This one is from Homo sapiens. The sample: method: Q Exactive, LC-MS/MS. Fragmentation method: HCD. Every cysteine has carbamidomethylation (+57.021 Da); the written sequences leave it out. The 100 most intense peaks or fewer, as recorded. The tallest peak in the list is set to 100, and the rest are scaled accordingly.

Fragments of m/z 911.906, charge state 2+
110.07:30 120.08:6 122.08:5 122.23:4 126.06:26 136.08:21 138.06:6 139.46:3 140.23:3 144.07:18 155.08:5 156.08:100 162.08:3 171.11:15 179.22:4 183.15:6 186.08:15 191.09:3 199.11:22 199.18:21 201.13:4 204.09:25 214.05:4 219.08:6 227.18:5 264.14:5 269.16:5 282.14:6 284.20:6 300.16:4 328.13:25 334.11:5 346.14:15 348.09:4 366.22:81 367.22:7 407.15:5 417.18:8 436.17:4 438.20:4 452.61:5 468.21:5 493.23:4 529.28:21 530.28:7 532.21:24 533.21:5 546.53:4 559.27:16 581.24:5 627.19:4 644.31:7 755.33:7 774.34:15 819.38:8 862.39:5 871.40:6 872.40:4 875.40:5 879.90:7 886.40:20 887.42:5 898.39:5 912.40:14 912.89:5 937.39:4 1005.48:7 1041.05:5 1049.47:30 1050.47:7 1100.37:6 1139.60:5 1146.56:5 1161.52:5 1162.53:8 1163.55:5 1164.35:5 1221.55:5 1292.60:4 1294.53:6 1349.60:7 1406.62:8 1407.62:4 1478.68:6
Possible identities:
* PTM(+15.99)ADELYNQDYPIH - 99%
Mods: oxidation on M3
Explained intensity: 60%
Backbone bonds with an ion: 12 of 14
From protein: Glycine amidinotransferase, mitochondrial (GATM, P50440)
Peak identities: 110.07: immonium H; 136.08: immonium Y; 156.08: y1; 171.11: a2; 191.09: int(M(+15.99)A-CO); 199.11: b2; 219.08: int(M(+15.99)A); 269.16: y2; 282.14: b3-CH4SO; 328.13: b3-H2O; 334.11: int(M(+15.99)AD); 346.14: b3; 366.22: y3; 367.22: y3 isotope; 417.18: b4; 468.21: b5-CH4SO; 529.28: y4; 530.28: y4 isotope; 532.21: b5; 533.21: b5 isotope; 644.31: y5; 755.33: y6-NH3; 774.34: b7; 879.90: p-CH4SO++; 886.40: y7; 937.39: b8; 1049.47: y8; 1050.47: y8 isotope; 1162.53: y9; 1294.53: b11; 1406.62: y11; 1407.62: y11 isotope